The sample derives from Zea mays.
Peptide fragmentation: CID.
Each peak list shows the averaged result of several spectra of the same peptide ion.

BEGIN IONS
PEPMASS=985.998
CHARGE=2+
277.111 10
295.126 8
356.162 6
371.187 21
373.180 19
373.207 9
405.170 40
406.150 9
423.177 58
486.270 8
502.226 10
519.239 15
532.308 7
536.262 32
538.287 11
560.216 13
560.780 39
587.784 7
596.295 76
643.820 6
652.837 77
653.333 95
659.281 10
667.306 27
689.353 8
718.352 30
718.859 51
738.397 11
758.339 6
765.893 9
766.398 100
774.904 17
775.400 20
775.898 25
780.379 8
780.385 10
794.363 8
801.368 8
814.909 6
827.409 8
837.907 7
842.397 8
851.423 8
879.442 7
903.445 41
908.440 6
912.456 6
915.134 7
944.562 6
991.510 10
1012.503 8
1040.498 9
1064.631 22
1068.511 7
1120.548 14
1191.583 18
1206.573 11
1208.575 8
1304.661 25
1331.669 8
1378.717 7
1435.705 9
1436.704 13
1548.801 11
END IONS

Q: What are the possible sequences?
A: HVVTTDLPQEALMIQEF (prob. 0.99)

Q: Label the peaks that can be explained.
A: 295.126 y2+ +EF | 423.177 y3+ +Q | 536.262 y4+ +I | 667.306 y5+ +M | 780.385 y6+ +L | 851.423 y7+ +A | 538.287 b5+ | 766.398 b7+ +DL | 991.510 b9+ +PQ | 1120.548 b10+ +E | 560.780 b10++ | 1191.583 b11+ +A | 596.295 b11++ | 1304.661 b12+ +L | 652.837 b12++ | 1435.705 b13+ +M | 718.352 b13++ | 1548.801 b14+ +I | 774.904 b14++ | 903.445 b16++ +QE | 277.111 y2-H2O+ | 405.170 y3-H2O+ | 406.150 y3-NH3+ | 519.239 y4-NH3+ | 587.784 b11-NH3++ | 643.820 b12-H2O++ | 765.893 b14-H2O++ | 738.397 a7+ | 371.187 int(IQE) | 373.180 int(MIQ) | 486.270 int(LMIQ) | 502.226 int(MIQE) | 653.333 b12++ isotope | 718.859 b13++ isotope | 775.400 b14++ isotope | 775.898 b14++ 2nd isotope | 1436.704 b13+ isotope

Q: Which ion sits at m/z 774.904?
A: Peak at m/z 774.904, assigned b14++: the first 14 residues (HVVTTDLPQEALMI), charge 2+.

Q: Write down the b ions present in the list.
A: b5, b7, b9, b10, b11, b12, b13, b14 and b16.

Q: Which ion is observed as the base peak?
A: Peak at m/z 766.398, assigned b7+: the first 7 residues (HVVTTDL), charge 1+.

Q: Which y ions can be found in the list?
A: y2, y3, y4, y5, y6 and y7.